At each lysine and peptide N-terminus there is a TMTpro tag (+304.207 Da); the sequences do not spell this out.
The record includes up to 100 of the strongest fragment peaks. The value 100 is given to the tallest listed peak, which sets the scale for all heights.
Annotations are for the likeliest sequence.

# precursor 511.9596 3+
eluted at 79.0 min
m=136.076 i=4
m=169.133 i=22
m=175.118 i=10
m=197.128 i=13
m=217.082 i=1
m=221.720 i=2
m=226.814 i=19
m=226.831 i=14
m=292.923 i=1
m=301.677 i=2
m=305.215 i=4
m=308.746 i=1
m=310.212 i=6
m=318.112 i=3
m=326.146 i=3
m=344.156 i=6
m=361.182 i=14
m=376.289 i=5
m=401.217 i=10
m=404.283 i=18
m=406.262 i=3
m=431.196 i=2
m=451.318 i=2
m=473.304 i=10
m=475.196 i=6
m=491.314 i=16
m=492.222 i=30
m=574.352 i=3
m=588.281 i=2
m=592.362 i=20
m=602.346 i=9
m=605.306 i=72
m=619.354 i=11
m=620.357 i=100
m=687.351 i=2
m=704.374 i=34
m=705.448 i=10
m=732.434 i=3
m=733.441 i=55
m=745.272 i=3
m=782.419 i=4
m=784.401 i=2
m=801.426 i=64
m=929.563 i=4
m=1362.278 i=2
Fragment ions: 175.12 y1 +R | 361.18 y3 +GE | 492.22 y4 +M | 605.31 y5 +L | 704.37 y6 +V | 801.43 y7 +P | 401.22 y7^2 | 404.28 b1 +V | 491.31 b2 +S | 620.36 b3 +E | 733.44 b4 +L | 929.56 b6 +PV | 344.16 y3-NH3 | 475.20 y4-NH3 | 588.28 y5-NH3 | 687.35 y6-NH3 | 784.40 y7-NH3 | 473.30 b2-H2O | 602.35 b3-H2O | 376.29 a1 | 592.36 a3 | 705.45 a4 | 169.13 int. PV-CO | 197.13 int. PV | 217.08 int. SE | 310.21 int. LPV | 318.11 int. MGE | 431.20 int. LMGE | 305.22 cleaved tag
Likeliest peptide: VSELPVLMGER
Chance of being right: 99%
PTMs: only the fixed ones; Formula: C61[13C]7H117N15[15N]2O20S; Intensity explained: 88%; Bond coverage: 9 of 10; Observed mass: 1532.857 Da

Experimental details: The enzyme used for digestion was trypsin. The mass spectrometer was Orbitrap Fusion Lumos.